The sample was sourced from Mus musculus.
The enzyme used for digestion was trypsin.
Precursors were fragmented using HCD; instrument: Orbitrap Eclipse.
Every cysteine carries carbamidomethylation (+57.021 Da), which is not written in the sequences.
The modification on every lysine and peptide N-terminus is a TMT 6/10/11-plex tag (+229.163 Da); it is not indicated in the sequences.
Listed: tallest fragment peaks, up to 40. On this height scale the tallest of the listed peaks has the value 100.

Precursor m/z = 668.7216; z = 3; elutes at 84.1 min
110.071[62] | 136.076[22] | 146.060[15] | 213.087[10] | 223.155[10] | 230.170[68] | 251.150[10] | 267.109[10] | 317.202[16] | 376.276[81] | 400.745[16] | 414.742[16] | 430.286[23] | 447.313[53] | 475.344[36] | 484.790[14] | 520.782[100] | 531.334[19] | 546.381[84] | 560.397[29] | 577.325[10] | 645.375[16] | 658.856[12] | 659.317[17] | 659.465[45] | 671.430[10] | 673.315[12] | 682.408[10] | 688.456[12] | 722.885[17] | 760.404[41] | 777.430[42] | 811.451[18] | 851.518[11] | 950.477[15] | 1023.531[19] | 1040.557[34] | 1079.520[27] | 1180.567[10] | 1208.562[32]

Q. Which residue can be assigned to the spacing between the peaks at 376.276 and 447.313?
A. A residue mass of 71.037, that of alanine (A), matches the observed gap of 71.037.

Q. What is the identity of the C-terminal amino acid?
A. It is lysine (K).

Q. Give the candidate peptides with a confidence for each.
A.
* LAREEPDIYQIAK: 0.99

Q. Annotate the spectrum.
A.
| m/z | ion |
|---|---|
| 376.276 | y1 |
| 447.313 | y2 |
| 560.397 | y3 |
| 688.456 | y4 |
| 851.518 | y5 |
| 414.742 | b5(2+) |
| 1040.557 | b7 |
| 520.782 | b7(2+) |
| 577.325 | b8(2+) |
| 658.856 | b9(2+) |
| 722.885 | b10(2+) |
| 430.286 | y2-17 |
| 671.430 | y4-17 |
| 682.408 | b4-17 |
| 811.451 | b5-17 |
| 1023.531 | b7-17 |
| 213.087 | internal-PD |
| 136.076 | immonium Y |
| 230.170 | cleaved tag |

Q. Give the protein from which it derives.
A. Tight junction protein 1 (Tjp1, P39447), residues 661 to 673.